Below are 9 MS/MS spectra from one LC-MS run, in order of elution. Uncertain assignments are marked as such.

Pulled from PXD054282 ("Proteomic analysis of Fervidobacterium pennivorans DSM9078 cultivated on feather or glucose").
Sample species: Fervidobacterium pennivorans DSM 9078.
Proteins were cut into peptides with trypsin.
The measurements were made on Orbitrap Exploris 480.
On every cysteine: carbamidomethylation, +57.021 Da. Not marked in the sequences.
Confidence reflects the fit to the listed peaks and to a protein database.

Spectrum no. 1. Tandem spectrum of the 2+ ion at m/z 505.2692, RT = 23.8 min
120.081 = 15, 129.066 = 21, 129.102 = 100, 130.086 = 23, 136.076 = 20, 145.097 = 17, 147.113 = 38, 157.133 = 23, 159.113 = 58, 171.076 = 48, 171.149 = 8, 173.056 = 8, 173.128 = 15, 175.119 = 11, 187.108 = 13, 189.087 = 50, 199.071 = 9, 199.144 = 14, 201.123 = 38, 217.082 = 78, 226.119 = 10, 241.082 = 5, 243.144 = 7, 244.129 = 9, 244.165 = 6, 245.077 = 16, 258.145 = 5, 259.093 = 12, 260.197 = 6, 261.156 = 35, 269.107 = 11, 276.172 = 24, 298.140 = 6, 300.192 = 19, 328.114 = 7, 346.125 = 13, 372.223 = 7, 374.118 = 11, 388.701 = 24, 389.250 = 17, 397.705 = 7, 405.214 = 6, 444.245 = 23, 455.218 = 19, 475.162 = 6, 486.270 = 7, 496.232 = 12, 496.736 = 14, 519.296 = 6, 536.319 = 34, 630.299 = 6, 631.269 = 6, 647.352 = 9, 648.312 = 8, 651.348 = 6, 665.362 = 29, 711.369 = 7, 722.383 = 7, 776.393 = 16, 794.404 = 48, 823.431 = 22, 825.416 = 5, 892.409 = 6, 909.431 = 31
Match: SVTANQYVK, 0.75
Neutral mass: 1008.524 Da
Explained peaks:
120.081 = 15 (?), 129.066 = 21 (?), 129.102 = 100 (y1-18), 130.086 = 23 (y1-17), 136.076 = 20 (immonium Y), 145.097 = 17 (?), 147.113 = 38 (y1), 157.133 = 23 (?), 159.113 = 58 (a2), 171.076 = 48 (?), 171.149 = 8 (?), 173.056 = 8 (?), 173.128 = 15 (?), 175.119 = 11 (?), 187.108 = 13 (b2), 189.087 = 50 (?), 199.071 = 9 (?), 199.144 = 14 (?), 201.123 = 38 (?), 217.082 = 78 (?), 226.119 = 10 (?), 241.082 = 5 (?), 243.144 = 7 (?), 244.129 = 9 (?), 244.165 = 6 (?), 245.077 = 16 (?), 258.145 = 5 (?), 259.093 = 12 (?), 260.197 = 6 (?), 261.156 = 35 (?), 269.107 = 11 (?), 276.172 = 24 (?), 298.140 = 6 (?), 300.192 = 19 (?), 328.114 = 7 (?), 346.125 = 13 (?), 372.223 = 7 (?), 374.118 = 11 (?), 388.701 = 24 (?), 389.250 = 17 (?), 397.705 = 7 (?), 405.214 = 6 (?), 444.245 = 23 (?), 455.218 = 19 (?), 475.162 = 6 (?), 486.270 = 7 (?), 496.232 = 12 (?), 496.736 = 14 (?), 519.296 = 6 (y4-18), 536.319 = 34 (?), 630.299 = 6 (?), 631.269 = 6 (?), 647.352 = 9 (?), 648.312 = 8 (?), 651.348 = 6 (y5), 665.362 = 29 (?), 711.369 = 7 (?), 722.383 = 7 (y6), 776.393 = 16 (?), 794.404 = 48 (?), 823.431 = 22 (y7), 825.416 = 5 (?), 892.409 = 6 (?), 909.431 = 31 (?)

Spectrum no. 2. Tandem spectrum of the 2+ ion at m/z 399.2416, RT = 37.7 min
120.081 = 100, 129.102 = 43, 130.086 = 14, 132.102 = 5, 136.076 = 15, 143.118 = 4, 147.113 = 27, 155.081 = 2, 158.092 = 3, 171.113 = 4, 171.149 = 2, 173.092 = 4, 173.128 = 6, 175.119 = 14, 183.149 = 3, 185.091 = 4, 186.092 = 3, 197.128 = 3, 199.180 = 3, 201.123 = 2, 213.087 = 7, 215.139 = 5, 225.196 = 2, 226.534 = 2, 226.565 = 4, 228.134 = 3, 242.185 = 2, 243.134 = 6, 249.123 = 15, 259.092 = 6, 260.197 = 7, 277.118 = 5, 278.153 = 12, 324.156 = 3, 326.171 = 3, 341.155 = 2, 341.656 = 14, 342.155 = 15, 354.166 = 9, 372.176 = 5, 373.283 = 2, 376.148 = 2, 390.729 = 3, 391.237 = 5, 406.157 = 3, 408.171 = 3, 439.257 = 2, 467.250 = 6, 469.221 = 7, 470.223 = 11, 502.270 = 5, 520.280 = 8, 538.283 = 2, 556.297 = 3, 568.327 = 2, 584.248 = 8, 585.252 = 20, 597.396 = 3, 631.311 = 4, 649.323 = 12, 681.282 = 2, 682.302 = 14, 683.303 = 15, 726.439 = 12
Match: no confident match
Neutral mass: 796.469 Da

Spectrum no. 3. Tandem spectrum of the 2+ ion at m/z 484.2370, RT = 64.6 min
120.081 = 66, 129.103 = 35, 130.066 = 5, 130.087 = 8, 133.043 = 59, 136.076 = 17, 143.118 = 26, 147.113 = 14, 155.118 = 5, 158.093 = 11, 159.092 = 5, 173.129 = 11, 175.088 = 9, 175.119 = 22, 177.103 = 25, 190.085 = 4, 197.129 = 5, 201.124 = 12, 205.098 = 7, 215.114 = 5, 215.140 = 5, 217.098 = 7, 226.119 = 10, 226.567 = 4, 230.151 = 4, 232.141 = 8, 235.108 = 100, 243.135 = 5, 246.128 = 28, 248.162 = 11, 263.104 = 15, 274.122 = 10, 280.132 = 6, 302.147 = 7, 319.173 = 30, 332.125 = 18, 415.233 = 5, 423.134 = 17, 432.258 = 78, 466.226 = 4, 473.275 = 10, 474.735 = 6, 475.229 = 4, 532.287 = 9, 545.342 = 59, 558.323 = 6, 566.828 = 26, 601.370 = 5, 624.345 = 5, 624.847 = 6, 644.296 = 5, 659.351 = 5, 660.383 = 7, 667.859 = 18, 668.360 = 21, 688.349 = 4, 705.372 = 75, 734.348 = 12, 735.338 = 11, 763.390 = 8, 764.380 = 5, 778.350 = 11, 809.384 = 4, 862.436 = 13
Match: DFCILSGR, 0.99
PTMs: only the fixed ones | Elemental formula: C41H66N12O13S | Neutral mass: 966.459 Da | Peptide ends: one end was not made by the enzyme | Residues whose order the peaks leave open: D1-F2
Explained peaks:
120.081 = 66 (immonium F), 129.103 = 35 (?), 130.066 = 5 (?), 130.087 = 8 (?), 133.043 = 59 (immonium C(cam)), 136.076 = 17 (?), 143.118 = 26 (?), 147.113 = 14 (?), 155.118 = 5 (?), 158.093 = 11 (y1-17), 159.092 = 5 (?), 173.129 = 11 (int(LS-28)), 175.088 = 9 (?), 175.119 = 22 (y1), 177.103 = 25 (?), 190.085 = 4 (?), 197.129 = 5 (?), 201.124 = 12 (int(LS)), 205.098 = 7 (?), 215.114 = 5 (y2-17), 215.140 = 5 (?), 217.098 = 7 (?), 226.119 = 10 (?), 226.567 = 4 (?), 230.151 = 4 (?), 232.141 = 8 (y2), 235.108 = 100 (a2), 243.135 = 5 (?), 246.128 = 28 (int(CI-28)), 248.162 = 11 (?), 263.104 = 15 (b2), 274.122 = 10 (int(CI)), 280.132 = 6 (?), 302.147 = 7 (y3-17), 319.173 = 30 (y3), 332.125 = 18 (?), 415.233 = 5 (y4-17), 423.134 = 17 (b3), 432.258 = 78 (y4), 466.226 = 4 (?), 473.275 = 10 (?), 474.735 = 6 (?), 475.229 = 4 (precursor-18(2+)), 532.287 = 9 (?), 545.342 = 59 (y5), 558.323 = 6 (?), 566.828 = 26 (?), 601.370 = 5 (?), 624.345 = 5 (?), 624.847 = 6 (?), 644.296 = 5 (?), 659.351 = 5 (?), 660.383 = 7 (?), 667.859 = 18 (?), 668.360 = 21 (?), 688.349 = 4 (y6-17), 705.372 = 75 (y6), 734.348 = 12 (?), 735.338 = 11 (?), 763.390 = 8 (?), 764.380 = 5 (?), 778.350 = 11 (?), 809.384 = 4 (?), 862.436 = 13 (?)

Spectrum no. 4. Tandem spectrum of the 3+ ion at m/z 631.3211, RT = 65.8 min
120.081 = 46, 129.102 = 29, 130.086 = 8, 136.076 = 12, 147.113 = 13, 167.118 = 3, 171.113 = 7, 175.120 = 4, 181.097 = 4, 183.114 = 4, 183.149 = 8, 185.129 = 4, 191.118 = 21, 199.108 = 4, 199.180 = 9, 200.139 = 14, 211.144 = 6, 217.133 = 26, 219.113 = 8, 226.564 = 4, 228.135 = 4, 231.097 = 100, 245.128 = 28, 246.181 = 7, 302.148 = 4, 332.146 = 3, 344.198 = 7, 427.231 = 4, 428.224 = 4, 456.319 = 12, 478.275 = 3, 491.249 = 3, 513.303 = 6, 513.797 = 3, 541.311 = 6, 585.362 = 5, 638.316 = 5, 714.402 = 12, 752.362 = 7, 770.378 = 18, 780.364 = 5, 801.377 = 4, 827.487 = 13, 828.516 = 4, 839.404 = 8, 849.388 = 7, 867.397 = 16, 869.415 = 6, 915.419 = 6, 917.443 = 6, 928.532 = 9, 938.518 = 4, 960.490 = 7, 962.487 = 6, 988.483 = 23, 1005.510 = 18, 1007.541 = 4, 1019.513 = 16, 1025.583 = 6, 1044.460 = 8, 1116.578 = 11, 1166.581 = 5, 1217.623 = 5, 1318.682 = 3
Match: RAEAINDFAKPFVTTPD, 0.99
PTMs: none | Elemental formula: C85H130N22O27 | Neutral mass: 1890.941 Da | Peptide ends: one end was not made by the enzyme | Residues whose order the peaks leave open: R1-A4, N6-D7, P11-T14, P16-D17
Explained peaks:
120.081 = 46 (immonium F), 129.102 = 29 (?), 130.086 = 8 (?), 136.076 = 12 (?), 147.113 = 13 (?), 167.118 = 3 (?), 171.113 = 7 (?), 175.120 = 4 (?), 181.097 = 4 (?), 183.114 = 4 (?), 183.149 = 8 (?), 185.129 = 4 (?), 191.118 = 21 (?), 199.108 = 4 (?), 199.180 = 9 (?), 200.139 = 14 (?), 211.144 = 6 (?), 217.133 = 26 (?), 219.113 = 8 (?), 226.564 = 4 (?), 228.135 = 4 (?), 231.097 = 100 (y2), 245.128 = 28 (?), 246.181 = 7 (?), 302.148 = 4 (?), 332.146 = 3 (y3), 344.198 = 7 (int(PFV)), 427.231 = 4 (?), 428.224 = 4 (b4), 456.319 = 12 (?), 478.275 = 3 (?), 491.249 = 3 (?), 513.303 = 6 (?), 513.797 = 3 (?), 541.311 = 6 (b5), 585.362 = 5 (?), 638.316 = 5 (?), 714.402 = 12 (?), 752.362 = 7 (b7-18), 770.378 = 18 (b7), 780.364 = 5 (?), 801.377 = 4 (?), 827.487 = 13 (?), 828.516 = 4 (?), 839.404 = 8 (?), 849.388 = 7 (?), 867.397 = 16 (?), 869.415 = 6 (?), 915.419 = 6 (?), 917.443 = 6 (b8), 928.532 = 9 (?), 938.518 = 4 (?), 960.490 = 7 (a9), 962.487 = 6 (?), 988.483 = 23 (b9), 1005.510 = 18 (?), 1007.541 = 4 (?), 1019.513 = 16 (?), 1025.583 = 6 (?), 1044.460 = 8 (?), 1116.578 = 11 (b10), 1166.581 = 5 (?), 1217.623 = 5 (?), 1318.682 = 3 (?)

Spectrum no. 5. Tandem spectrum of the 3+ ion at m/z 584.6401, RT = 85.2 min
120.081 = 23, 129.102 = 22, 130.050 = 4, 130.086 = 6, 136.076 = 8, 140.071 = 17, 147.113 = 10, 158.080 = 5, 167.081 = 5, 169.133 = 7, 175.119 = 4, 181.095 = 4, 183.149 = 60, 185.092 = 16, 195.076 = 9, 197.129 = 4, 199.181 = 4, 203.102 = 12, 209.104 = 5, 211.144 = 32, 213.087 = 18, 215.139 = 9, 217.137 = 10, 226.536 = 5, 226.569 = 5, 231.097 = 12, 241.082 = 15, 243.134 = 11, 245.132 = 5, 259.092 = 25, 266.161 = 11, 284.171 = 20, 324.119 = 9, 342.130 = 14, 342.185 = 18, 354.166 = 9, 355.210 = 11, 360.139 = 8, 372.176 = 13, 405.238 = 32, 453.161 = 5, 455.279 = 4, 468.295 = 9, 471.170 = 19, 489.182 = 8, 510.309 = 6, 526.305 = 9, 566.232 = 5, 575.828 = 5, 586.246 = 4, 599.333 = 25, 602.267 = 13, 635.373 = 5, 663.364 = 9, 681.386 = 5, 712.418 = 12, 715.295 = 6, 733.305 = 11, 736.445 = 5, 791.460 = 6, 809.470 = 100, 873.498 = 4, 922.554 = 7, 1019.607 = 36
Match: ETEELMPLPIMLAHK, 0.99
PTMs: none | Elemental formula: C78H130N18O23S2 | Neutral mass: 1750.898 Da | Peptide ends: one end was not made by the enzyme | Residues whose order the peaks leave open: E1-T2
Explained peaks:
120.081 = 23 (?), 129.102 = 22 (y1-18), 130.050 = 4 (?), 130.086 = 6 (y1-17), 136.076 = 8 (?), 140.071 = 17 (?), 147.113 = 10 (y1), 158.080 = 5 (?), 167.081 = 5 (?), 169.133 = 7 (?), 175.119 = 4 (?), 181.095 = 4 (?), 183.149 = 60 (int(PL-28)), 185.092 = 16 (?), 195.076 = 9 (?), 197.129 = 4 (?), 199.181 = 4 (?), 203.102 = 12 (a2), 209.104 = 5 (int(AH)), 211.144 = 32 (int(PL)), 213.087 = 18 (b2-18), 215.139 = 9 (int(EL-28)), 217.137 = 10 (int(LM-28)), 226.536 = 5 (?), 226.569 = 5 (?), 231.097 = 12 (b2), 241.082 = 15 (int(EE-18)), 243.134 = 11 (int(EL)), 245.132 = 5 (int(LM)), 259.092 = 25 (int(EE)), 266.161 = 11 (y2-18), 284.171 = 20 (y2), 324.119 = 9 (?), 342.130 = 14 (b3-18), 342.185 = 18 (int(LMP)), 354.166 = 9 (int(EEL-18)), 355.210 = 11 (y3), 360.139 = 8 (b3), 372.176 = 13 (int(EEL)), 405.238 = 32 (y7(2+)), 453.161 = 5 (?), 455.279 = 4 (?), 468.295 = 9 (y4), 471.170 = 19 (b4-18), 489.182 = 8 (b4), 510.309 = 6 (y9(2+)), 526.305 = 9 (int(PIMLA)), 566.232 = 5 (?), 575.828 = 5 (y10(2+)), 586.246 = 4 (?), 599.333 = 25 (y5), 602.267 = 13 (b5), 635.373 = 5 (?), 663.364 = 9 (int(PIMLAH)), 681.386 = 5 (?), 712.418 = 12 (y6), 715.295 = 6 (b6-18), 733.305 = 11 (b6), 736.445 = 5 (?), 791.460 = 6 (?), 809.470 = 100 (y7), 873.498 = 4 (?), 922.554 = 7 (y8), 1019.607 = 36 (y9)

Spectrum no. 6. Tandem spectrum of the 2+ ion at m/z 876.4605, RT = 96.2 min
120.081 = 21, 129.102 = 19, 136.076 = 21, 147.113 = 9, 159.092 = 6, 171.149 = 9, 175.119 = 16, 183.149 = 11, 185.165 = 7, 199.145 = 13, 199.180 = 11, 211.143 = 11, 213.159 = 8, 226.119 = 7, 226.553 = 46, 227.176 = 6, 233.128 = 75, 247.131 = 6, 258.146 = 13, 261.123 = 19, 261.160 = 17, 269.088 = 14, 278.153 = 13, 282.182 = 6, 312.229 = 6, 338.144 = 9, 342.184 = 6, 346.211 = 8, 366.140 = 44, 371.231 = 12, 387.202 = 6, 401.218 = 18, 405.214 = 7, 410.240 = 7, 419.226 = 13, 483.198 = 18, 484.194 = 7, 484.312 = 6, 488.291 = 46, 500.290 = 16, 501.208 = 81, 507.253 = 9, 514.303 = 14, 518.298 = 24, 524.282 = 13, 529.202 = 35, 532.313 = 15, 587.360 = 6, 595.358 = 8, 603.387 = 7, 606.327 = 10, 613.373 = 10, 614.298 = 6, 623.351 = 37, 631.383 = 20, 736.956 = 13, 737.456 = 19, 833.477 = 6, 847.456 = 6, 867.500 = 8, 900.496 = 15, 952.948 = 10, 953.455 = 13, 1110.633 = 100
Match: N(-nh3)NGPYIPIAQNVPIMK, 0.35; NN(-nh3)GPYIPIAQNVPIMK, 0.35
Too few site-determining ions to place the modification firmly.
Neutral mass: 1750.906 Da
Explained peaks (first sequence):
120.081 = 21 (?), 129.102 = 19 (y1-18), 136.076 = 21 (immonium Y), 147.113 = 9 (y1), 159.092 = 6 (?), 171.149 = 9 (?), 175.119 = 16 (?), 183.149 = 11 (?), 185.165 = 7 (?), 199.145 = 13 (?), 199.180 = 11 (?), 211.143 = 11 (?), 213.159 = 8 (?), 226.119 = 7 (?), 226.553 = 46 (?), 227.176 = 6 (?), 233.128 = 75 (?), 247.131 = 6 (?), 258.146 = 13 (?), 261.123 = 19 (y2-17), 261.160 = 17 (?), 269.088 = 14 (b3), 278.153 = 13 (y2), 282.182 = 6 (int(PIA)), 312.229 = 6 (?), 338.144 = 9 (a4), 342.184 = 6 (int(PIM)), 346.211 = 8 (?), 366.140 = 44 (b4), 371.231 = 12 (?), 387.202 = 6 (?), 401.218 = 18 (?), 405.214 = 7 (?), 410.240 = 7 (int(PIAQ)), 419.226 = 13 (?), 483.198 = 18 (?), 484.194 = 7 (?), 484.312 = 6 (?), 488.291 = 46 (y4), 500.290 = 16 (?), 501.208 = 81 (a5), 507.253 = 9 (?), 514.303 = 14 (?), 518.298 = 24 (?), 524.282 = 13 (int(PIAQN)), 529.202 = 35 (b5), 532.313 = 15 (?), 587.360 = 6 (y5), 595.358 = 8 (?), 603.387 = 7 (?), 606.327 = 10 (?), 613.373 = 10 (?), 614.298 = 6 (?), 623.351 = 37 (int(PIAQNV)), 631.383 = 20 (?), 736.956 = 13 (?), 737.456 = 19 (?), 833.477 = 6 (?), 847.456 = 6 (?), 867.500 = 8 (?), 900.496 = 15 (y8), 952.948 = 10 (?), 953.455 = 13 (?), 1110.633 = 100 (y10)

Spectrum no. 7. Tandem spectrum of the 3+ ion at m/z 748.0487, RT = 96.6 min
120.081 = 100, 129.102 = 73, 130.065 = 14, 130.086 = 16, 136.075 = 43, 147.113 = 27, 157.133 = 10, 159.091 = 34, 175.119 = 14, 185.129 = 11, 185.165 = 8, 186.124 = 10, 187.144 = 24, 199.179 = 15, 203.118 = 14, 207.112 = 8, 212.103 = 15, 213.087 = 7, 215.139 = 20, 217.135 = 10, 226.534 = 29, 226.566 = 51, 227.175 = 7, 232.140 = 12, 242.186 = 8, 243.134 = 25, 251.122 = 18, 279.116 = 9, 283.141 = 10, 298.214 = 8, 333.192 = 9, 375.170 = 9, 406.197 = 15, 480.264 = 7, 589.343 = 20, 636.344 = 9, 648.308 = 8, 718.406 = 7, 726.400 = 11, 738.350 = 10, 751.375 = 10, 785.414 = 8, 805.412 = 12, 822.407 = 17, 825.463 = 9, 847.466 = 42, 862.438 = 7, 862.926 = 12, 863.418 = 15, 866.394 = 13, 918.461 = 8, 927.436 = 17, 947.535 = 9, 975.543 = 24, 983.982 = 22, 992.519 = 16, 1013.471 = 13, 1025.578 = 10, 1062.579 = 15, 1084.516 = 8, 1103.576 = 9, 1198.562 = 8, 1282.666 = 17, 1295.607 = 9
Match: VKLTFWTAPNAFQEEFWK, 0.99
PTMs: none | Elemental formula: C110H152N24O27 | Neutral mass: 2241.124 Da | Peptide ends: one end was not made by the enzyme | Residues whose order the peaks leave open: V1-A8
Explained peaks:
120.081 = 100 (immonium F), 129.102 = 73 (y1-18), 130.065 = 14 (?), 130.086 = 16 (y1-17), 136.075 = 43 (?), 147.113 = 27 (y1), 157.133 = 10 (?), 159.091 = 34 (immonium W), 175.119 = 14 (?), 185.129 = 11 (?), 185.165 = 8 (?), 186.124 = 10 (?), 187.144 = 24 (?), 199.179 = 15 (?), 203.118 = 14 (?), 207.112 = 8 (?), 212.103 = 15 (?), 213.087 = 7 (?), 215.139 = 20 (?), 217.135 = 10 (?), 226.534 = 29 (?), 226.566 = 51 (?), 227.175 = 7 (?), 232.140 = 12 (?), 242.186 = 8 (?), 243.134 = 25 (?), 251.122 = 18 (?), 279.116 = 9 (?), 283.141 = 10 (int(APN)), 298.214 = 8 (?), 333.192 = 9 (y2), 375.170 = 9 (?), 406.197 = 15 (?), 480.264 = 7 (y3), 589.343 = 20 (?), 636.344 = 9 (?), 648.308 = 8 (y10(2+)), 718.406 = 7 (?), 726.400 = 11 (?), 738.350 = 10 (y5), 751.375 = 10 (?), 785.414 = 8 (?), 805.412 = 12 (?), 822.407 = 17 (?), 825.463 = 9 (?), 847.466 = 42 (?), 862.438 = 7 (?), 862.926 = 12 (?), 863.418 = 15 (?), 866.394 = 13 (y6), 918.461 = 8 (?), 927.436 = 17 (?), 947.535 = 9 (b8), 975.543 = 24 (?), 983.982 = 22 (?), 992.519 = 16 (?), 1013.471 = 13 (y7), 1025.578 = 10 (?), 1062.579 = 15 (?), 1084.516 = 8 (y8), 1103.576 = 9 (?), 1198.562 = 8 (y9), 1282.666 = 17 (?), 1295.607 = 9 (y10)

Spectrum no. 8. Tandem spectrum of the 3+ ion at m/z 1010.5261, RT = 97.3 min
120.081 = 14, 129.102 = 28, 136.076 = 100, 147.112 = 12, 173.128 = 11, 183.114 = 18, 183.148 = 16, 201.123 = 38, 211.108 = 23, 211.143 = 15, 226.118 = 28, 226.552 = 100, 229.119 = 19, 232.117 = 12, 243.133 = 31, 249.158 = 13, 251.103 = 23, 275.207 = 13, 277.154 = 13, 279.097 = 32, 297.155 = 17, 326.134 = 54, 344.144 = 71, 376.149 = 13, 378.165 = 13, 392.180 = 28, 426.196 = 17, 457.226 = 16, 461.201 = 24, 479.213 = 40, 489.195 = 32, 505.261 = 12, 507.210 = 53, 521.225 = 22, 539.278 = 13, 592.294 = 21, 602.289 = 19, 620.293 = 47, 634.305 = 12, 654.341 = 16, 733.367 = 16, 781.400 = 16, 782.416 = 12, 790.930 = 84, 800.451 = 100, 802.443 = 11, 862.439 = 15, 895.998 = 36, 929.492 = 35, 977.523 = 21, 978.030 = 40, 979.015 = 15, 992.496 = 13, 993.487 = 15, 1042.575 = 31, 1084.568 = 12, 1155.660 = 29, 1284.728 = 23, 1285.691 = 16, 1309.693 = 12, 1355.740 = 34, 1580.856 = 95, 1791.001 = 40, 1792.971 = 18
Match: EVDYIIEVDYPLPQAELLEPAEVEKK, 0.99
PTMs: none | Elemental formula: C139H217N29O46 | Neutral mass: 3028.556 Da | Peptide ends: one end was not made by the enzyme | Residues whose order the peaks leave open: E1-V2, I6-E7, V8-D9, P11-L12, P13-Q14, A15-E16, P20-E24
Explained peaks:
120.081 = 14 (?), 129.102 = 28 (y1-18), 136.076 = 100 (immonium Y), 147.112 = 12 (y1), 173.128 = 11 (?), 183.114 = 18 (?), 183.148 = 16 (int(PL-28)), 201.123 = 38 (a2), 211.108 = 23 (b2-18), 211.143 = 15 (int(PL)), 226.118 = 28 (int(PQ)), 226.552 = 100 (?), 229.119 = 19 (b2), 232.117 = 12 (?), 243.133 = 31 (int(IE)), 249.158 = 13 (int(YI-28)), 251.103 = 23 (int(DY-28)), 275.207 = 13 (y2), 277.154 = 13 (int(YI)), 279.097 = 32 (int(DY)), 297.155 = 17 (int(PQA)), 326.134 = 54 (b3-18), 344.144 = 71 (b3), 376.149 = 13 (int(DYP)), 378.165 = 13 (int(VDY)), 392.180 = 28 (int(DYI)), 426.196 = 17 (int(PQAE)), 457.226 = 16 (int(IEVD)), 461.201 = 24 (?), 479.213 = 40 (a4), 489.195 = 32 (b4-18), 505.261 = 12 (?), 507.210 = 53 (b4), 521.225 = 22 (?), 539.278 = 13 (int(PQAEL)), 592.294 = 21 (a5), 602.289 = 19 (?), 620.293 = 47 (b5), 634.305 = 12 (?), 654.341 = 16 (int(PAEVEK)), 733.367 = 16 (?), 781.400 = 16 (?), 782.416 = 12 (y14-17(2+)), 790.930 = 84 (y14(2+)), 800.451 = 100 (y7), 802.443 = 11 (?), 862.439 = 15 (?), 895.998 = 36 (y16(2+)), 929.492 = 35 (y8), 977.523 = 21 (y17(2+)), 978.030 = 40 (y17(2+) M+1), 979.015 = 15 (?), 992.496 = 13 (?), 993.487 = 15 (?), 1042.575 = 31 (y9), 1084.568 = 12 (y19(2+)), 1155.660 = 29 (y10), 1284.728 = 23 (?), 1285.691 = 16 (?), 1309.693 = 12 (?), 1355.740 = 34 (y12), 1580.856 = 95 (y14), 1791.001 = 40 (y16), 1792.971 = 18 (?)

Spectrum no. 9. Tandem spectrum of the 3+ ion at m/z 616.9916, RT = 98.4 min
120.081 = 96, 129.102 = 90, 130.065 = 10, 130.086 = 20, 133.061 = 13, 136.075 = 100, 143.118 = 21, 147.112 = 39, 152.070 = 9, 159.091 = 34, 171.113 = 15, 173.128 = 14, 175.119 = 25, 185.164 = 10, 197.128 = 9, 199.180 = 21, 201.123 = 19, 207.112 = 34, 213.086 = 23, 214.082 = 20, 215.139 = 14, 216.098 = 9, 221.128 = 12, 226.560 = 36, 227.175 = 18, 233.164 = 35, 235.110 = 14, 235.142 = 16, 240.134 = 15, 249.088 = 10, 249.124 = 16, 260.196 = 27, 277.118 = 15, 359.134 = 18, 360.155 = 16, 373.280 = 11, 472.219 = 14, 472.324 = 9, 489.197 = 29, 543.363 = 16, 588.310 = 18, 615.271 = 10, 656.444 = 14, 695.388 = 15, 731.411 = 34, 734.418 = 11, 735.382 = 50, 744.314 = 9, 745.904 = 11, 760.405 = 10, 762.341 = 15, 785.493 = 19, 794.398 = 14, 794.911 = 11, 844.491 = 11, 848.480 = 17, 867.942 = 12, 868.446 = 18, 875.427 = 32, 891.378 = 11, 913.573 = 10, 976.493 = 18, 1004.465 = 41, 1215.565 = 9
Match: LFDRLDDELDGWLIK selected as M+1, 0.99
PTMs: none | Elemental formula: C85H130N20O26 | Neutral mass: 1847.953 Da (M+1 peak) | Residues whose order the peaks leave open: D3-D6, D10-W12
Explained peaks:
120.081 = 96 (immonium F), 129.102 = 90 (y1-18), 130.065 = 10 (?), 130.086 = 20 (y1-17), 133.061 = 13 (?), 136.075 = 100 (?), 143.118 = 21 (?), 147.112 = 39 (y1), 152.070 = 9 (?), 159.091 = 34 (immonium W), 171.113 = 15 (?), 173.128 = 14 (?), 175.119 = 25 (?), 185.164 = 10 (?), 197.128 = 9 (?), 199.180 = 21 (?), 201.123 = 19 (?), 207.112 = 34 (?), 213.086 = 23 (?), 214.082 = 20 (?), 215.139 = 14 (?), 216.098 = 9 (?), 221.128 = 12 (?), 226.560 = 36 (?), 227.175 = 18 (?), 233.164 = 35 (a2), 235.110 = 14 (?), 235.142 = 16 (?), 240.134 = 15 (?), 249.088 = 10 (?), 249.124 = 16 (?), 260.196 = 27 (y2), 277.118 = 15 (?), 359.134 = 18 (int(DGW)), 360.155 = 16 (?), 373.280 = 11 (y3), 472.219 = 14 (int(LDGW)), 472.324 = 9 (?), 489.197 = 29 (?), 543.363 = 16 (?), 588.310 = 18 (?), 615.271 = 10 (?), 656.444 = 14 (?), 695.388 = 15 (?), 731.411 = 34 (y6), 734.418 = 11 (?), 735.382 = 50 (?), 744.314 = 9 (?), 745.904 = 11 (?), 760.405 = 10 (b6), 762.341 = 15 (?), 785.493 = 19 (?), 794.398 = 14 (y13(2+)), 794.911 = 11 (?), 844.491 = 11 (y7), 848.480 = 17 (?), 867.942 = 12 (y14(2+)), 868.446 = 18 (y14(2+) M+1), 875.427 = 32 (b7), 891.378 = 11 (?), 913.573 = 10 (?), 976.493 = 18 (?), 1004.465 = 41 (b8), 1215.565 = 9 (b10-17)